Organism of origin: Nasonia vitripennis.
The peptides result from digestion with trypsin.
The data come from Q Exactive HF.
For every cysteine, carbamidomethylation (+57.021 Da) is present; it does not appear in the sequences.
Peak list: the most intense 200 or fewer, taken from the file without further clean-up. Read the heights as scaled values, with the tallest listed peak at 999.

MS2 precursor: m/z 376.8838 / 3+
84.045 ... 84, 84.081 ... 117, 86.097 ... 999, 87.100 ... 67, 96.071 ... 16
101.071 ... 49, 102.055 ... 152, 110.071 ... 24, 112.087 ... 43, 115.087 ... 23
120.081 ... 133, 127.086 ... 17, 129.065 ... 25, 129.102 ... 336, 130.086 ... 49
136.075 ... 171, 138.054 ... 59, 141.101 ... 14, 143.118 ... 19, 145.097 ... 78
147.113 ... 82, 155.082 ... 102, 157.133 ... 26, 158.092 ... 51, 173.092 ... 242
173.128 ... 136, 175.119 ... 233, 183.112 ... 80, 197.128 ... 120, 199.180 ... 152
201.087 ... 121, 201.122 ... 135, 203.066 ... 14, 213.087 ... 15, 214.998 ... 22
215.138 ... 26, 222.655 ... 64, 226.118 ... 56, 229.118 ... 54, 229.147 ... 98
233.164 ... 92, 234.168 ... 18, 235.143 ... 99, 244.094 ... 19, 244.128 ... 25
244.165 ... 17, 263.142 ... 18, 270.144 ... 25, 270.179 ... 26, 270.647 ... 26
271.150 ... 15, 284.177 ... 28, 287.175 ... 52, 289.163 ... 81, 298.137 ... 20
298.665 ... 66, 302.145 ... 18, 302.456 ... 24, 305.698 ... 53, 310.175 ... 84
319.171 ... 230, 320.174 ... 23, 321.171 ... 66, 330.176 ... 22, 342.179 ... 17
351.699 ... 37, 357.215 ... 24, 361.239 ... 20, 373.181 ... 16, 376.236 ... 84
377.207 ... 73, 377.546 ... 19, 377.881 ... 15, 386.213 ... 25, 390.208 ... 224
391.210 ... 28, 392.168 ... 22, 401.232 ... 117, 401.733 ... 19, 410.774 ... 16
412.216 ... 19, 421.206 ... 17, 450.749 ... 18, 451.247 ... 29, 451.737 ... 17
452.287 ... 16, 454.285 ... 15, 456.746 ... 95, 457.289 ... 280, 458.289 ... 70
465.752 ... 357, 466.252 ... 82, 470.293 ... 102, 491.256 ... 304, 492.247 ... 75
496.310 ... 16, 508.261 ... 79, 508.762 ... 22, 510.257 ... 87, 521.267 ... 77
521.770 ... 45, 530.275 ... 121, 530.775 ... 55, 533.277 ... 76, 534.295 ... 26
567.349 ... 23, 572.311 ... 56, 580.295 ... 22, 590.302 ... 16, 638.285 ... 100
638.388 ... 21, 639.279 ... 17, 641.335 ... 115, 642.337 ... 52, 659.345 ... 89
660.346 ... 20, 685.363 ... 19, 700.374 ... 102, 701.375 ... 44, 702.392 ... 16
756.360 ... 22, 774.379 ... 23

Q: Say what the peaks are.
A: 175.119 -> y1, 319.171 -> y3, 390.208 -> y4, 491.256 -> y5, 659.345 -> y7, 330.176 -> y7++, 774.379 -> y8, 451.737 -> y9++, 470.293 -> b4, 567.349 -> b5, 284.177 -> b5++, 638.388 -> b6, 158.092 -> y1-NH3, 302.145 -> y3-NH3, 373.181 -> y4-NH3, 641.335 -> y7-H2O, 321.171 -> y7-H2O++, 756.360 -> y8-H2O, 452.287 -> b4-H2O, 199.180 -> a2, 226.118 -> int ATA-H2O, 244.128 -> int ATA, 270.144 -> int PAT, 357.215 -> int LKD, 412.216 -> int KDPA, 84.081 -> K-NH3 immonium, 86.097 -> L/I immonium, 112.087 -> R-NH3 immonium, 87.100 -> L/I immonium 13C, 320.174 -> y3 13C, 391.210 -> y4 13C, 642.337 -> y7-H2O 13C, 660.346 -> y7 13C

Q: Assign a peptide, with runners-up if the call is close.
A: LLKDPATAGSR
ID confidence: 0.99

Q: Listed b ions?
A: b4, b5 and b6.

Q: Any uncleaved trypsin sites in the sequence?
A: After K3; 1 in total.

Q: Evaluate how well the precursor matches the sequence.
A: Error -0.3 ppm vs. calculated m/z 376.8839.